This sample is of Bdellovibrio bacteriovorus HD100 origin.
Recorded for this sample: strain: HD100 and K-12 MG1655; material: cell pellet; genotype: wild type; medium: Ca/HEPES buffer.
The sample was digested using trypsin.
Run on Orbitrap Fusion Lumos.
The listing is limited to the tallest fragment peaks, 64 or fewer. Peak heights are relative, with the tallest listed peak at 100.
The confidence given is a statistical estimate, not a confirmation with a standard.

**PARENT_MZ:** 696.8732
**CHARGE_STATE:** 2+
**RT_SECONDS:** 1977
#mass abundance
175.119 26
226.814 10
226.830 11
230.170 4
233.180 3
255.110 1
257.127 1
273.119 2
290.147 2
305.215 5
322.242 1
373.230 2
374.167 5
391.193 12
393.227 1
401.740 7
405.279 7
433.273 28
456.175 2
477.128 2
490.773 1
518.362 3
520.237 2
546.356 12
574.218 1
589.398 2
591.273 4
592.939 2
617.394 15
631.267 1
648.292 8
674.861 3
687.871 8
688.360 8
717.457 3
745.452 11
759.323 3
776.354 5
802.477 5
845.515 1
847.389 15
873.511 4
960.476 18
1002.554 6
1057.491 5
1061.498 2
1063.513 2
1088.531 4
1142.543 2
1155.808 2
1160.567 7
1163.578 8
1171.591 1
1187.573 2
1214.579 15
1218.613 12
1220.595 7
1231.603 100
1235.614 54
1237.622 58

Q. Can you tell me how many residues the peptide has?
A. Its length is 10 residues.

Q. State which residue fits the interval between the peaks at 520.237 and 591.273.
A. A difference of 71.036 is observed; it matches alanine (A), residue mass 71.037.

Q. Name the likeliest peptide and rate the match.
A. (tmtpro)-QIAQGAETDR - firm

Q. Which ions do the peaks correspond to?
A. 433.273 = b1, 175.119 = y1, 960.476 = y9, 617.394 = b3, 847.389 = y8, 391.193 = y3, 546.356 = b2, 745.452 = b4, 648.292 = y6, 688.360 = p-NH3 2+, 687.871 = p-H2O 2+, 405.279 = a1, 1002.554 = b7, 776.354 = y7, 305.215 = intact tag, 374.167 = y3-NH3, 802.477 = b5, 873.511 = b6, 591.273 = y5, 518.362 = a2, 717.457 = a4, 759.323 = y7-NH3, 520.237 = y4, 290.147 = y2, 273.119 = y2-NH3, 589.398 = a3, 631.267 = y6-NH3, 845.515 = a6

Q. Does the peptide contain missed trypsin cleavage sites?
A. No site was missed.

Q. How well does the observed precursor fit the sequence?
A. The calculated m/z is 696.8737, so the error is -0.8 ppm.

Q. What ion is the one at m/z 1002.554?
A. m/z: 1002.554 | Ion: b7 | Description: the first 7 residues (QIAQGAE), charge 1+

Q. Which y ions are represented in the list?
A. y1, y2, y3, y4, y5, y6, y7, y8 and y9.